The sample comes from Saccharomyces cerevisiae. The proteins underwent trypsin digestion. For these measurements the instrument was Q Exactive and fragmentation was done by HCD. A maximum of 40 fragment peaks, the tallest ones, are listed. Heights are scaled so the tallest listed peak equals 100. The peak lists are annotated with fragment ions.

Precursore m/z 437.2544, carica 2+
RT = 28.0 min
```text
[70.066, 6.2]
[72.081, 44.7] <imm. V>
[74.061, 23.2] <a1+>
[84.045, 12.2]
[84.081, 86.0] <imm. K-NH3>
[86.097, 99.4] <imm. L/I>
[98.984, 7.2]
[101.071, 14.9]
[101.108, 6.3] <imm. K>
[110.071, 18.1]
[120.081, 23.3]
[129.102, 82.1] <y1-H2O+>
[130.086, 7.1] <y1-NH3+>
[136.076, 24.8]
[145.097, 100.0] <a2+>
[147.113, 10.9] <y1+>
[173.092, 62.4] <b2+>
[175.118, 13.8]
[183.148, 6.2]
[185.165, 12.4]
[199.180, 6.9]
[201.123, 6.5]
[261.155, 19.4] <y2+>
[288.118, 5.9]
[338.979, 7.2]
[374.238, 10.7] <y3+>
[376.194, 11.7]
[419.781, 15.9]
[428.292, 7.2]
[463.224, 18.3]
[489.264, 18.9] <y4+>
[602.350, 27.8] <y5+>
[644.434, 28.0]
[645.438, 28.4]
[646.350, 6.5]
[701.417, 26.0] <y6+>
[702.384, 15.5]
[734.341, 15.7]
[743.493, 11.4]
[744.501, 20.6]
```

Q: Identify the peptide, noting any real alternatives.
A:
#1 TAVIDINK, probability 99%

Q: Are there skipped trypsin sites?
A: Zero missed sites.

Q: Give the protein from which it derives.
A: Transcriptional regulatory protein TOD6 (TOD6, P34219), residues 129 to 136.

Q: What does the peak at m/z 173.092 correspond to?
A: It is b2+ at m/z 173.092: the first 2 residues (TA), charge 1+.